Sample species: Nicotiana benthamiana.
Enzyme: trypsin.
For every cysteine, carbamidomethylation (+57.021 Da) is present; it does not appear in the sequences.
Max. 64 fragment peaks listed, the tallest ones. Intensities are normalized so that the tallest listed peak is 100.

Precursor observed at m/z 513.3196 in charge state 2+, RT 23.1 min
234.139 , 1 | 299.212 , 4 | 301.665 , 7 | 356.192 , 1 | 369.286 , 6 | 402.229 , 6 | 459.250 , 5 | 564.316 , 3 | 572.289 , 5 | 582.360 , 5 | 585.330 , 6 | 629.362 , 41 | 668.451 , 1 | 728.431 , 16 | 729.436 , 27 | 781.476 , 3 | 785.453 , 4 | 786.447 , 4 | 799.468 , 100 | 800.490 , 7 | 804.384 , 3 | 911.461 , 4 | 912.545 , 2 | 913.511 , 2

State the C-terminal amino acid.
Lysine (K).

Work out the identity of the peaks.
y4 at 402.229 | y5 at 459.250 | y7 at 629.362 | y8 at 728.431 | y9 at 799.468 | y10 at 912.545

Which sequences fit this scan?
LIAVGIGAPSK - very high

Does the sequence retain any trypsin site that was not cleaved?
There are none.